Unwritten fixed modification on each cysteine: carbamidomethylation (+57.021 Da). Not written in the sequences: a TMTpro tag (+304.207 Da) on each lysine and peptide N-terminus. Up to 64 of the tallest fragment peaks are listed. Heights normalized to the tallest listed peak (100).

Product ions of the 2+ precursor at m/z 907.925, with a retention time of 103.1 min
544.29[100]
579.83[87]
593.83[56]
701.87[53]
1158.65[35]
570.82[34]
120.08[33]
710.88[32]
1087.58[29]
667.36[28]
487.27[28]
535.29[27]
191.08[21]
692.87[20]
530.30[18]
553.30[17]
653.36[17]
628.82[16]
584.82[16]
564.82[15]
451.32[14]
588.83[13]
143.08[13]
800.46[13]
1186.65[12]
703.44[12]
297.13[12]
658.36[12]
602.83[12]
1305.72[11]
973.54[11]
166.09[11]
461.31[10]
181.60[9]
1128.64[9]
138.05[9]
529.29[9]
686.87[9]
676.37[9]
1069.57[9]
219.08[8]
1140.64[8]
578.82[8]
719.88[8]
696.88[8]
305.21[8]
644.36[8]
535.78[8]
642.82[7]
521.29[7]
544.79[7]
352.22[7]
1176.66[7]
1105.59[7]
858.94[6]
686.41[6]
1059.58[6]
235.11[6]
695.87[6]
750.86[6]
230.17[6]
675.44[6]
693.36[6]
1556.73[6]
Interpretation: RIEGGSS(+79.97)NVFSMF - 65%; or RIEGGS(+79.97)SNVFSMF - 35%
Same sequence; the site is what is uncertain.
Observed mass: 1813.835 Da
Labelled peaks, assuming the first:
* 166.09 = y1
* 297.13 = y2
* 461.31 = b1
* 703.44 = b3
* 642.82 = b9²⁺
* 686.41 = b3-NH3
* 800.46 = b5-NH3
* 973.54 = b7-H3PO4
* 487.27 = b7-H3PO4²⁺
* 1087.58 = b8-H3PO4
* 544.29 = b8-H3PO4²⁺
* 1186.65 = b9-H3PO4
* 593.83 = b9-H3PO4²⁺
* 667.36 = b10-H3PO4²⁺
* 710.88 = b11-H3PO4²⁺
* 750.86 = b11-H2O²⁺
* 675.44 = a3
* 858.94 = parent-H3PO4²⁺
* 120.08 = imm(F)
* 305.21 = tag ion

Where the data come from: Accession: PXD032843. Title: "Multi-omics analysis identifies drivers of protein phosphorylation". The origin of the sample is Mus musculus. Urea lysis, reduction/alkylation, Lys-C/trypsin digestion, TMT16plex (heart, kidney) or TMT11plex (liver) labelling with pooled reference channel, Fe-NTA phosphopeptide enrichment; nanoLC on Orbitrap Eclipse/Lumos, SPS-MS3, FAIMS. Sample details: strain: Collaborative Cross strains (mixed in multiplex); material: heart; treatment: fasted 6 hours; extract: Fe-NTA phosphopeptide enrichment; multiplexed samples: male and female mice of 58 Collaborative Cross strains plus pooled reference. Proteins were digested with trypsin. Fragmentation: HCD.